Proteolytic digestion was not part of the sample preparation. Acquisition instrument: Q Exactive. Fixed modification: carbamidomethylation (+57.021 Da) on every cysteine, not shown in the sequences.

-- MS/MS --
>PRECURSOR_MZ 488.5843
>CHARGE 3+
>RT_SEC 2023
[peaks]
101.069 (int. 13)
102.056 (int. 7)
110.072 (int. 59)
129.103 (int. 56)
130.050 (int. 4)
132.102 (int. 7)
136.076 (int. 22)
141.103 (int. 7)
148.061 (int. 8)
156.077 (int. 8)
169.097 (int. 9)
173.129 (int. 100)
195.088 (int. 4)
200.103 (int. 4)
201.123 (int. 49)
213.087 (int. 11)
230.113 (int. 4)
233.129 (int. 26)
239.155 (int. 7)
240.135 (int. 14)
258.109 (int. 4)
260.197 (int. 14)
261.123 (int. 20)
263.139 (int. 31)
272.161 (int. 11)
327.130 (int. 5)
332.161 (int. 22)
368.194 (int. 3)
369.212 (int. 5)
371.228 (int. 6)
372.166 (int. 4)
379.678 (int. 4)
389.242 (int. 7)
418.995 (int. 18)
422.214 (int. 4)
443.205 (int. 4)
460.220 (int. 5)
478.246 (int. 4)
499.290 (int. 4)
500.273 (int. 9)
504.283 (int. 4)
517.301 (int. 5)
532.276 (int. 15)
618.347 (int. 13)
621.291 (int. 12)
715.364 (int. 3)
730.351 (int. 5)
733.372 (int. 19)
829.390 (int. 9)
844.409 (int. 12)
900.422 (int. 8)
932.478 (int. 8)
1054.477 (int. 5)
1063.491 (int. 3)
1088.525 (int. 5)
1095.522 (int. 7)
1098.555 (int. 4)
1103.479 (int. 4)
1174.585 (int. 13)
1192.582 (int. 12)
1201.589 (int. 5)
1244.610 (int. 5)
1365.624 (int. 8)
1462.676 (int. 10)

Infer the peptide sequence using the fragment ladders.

The neutral mass of the precursor (m/z 488.5843, 3+) is 1462.731 Da.

y series | from C-terminus | start H2O + H+ (19.018):
y1 132.102: +113.084 = L/I
y2 260.197: +128.095 = K
y3 389.242: +129.045 = E
y4 517.301: +128.059 = Q
y5 618.347: +101.046 = T
y6 733.372: +115.025 = D
y8 932.478: +199.106 = tentatively A + Q, order unknown
y9 1095.522: +163.044 = Y
y10 1192.582: +97.060 = P
Intact peptide (MH+) less the final y ion: 271.16 = residues not identified by this step

b series from the N-terminal end, starting value H+ (1.007):
b2 201.123: +200.116 = tentatively L/I + S, or T + V, order unknown
b3 272.161: +71.038 = A
b4 369.212: +97.051 = P
b5 532.276: +163.064 = Y

Reading, N- to C-terminus: (200.116 Da)APY(199.106 Da)DTQEKL (unresolved stretches are given as masses). L stands for leucine or isoleucine, which have the same mass.

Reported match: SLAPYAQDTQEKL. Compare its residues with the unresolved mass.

Gap 200.116 -> SL (200.116)
Gap 199.106 -> AQ (199.096)
Whole peptide: calculated 1462.730 Da, measured 1462.731.

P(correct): 0.99
Assigned peaks: {"imm(E)": 102.056, "y1": 132.102, "imm(Y)": 136.076, "internal-AP-CO": 141.103, "internal-AP": 169.097, "a2": 173.129, "internal-AQ": 200.103, "b2": 201.123, "internal-TQ": 230.113, "internal-PY-CO": 233.129, "internal-QE": 258.109, "y2": 260.197, "internal-PY": 261.123, "b3": 272.161, "internal-APY": 332.161, "b4": 369.212, "y3-H2O": 371.228, "y3": 389.242, "y7-H2O++": 422.214, "internal-PYAQ": 460.220, "y4-H2O": 499.290, "y4-NH3": 500.273, "a5": 504.283, "y4": 517.301, "b5": 532.276, "y5": 618.347, "y6-H2O": 715.364, "y6": 733.372, "y7-NH3": 844.409, "y8": 932.478, "y9": 1095.522, "y10-H2O": 1174.585, "y10": 1192.582}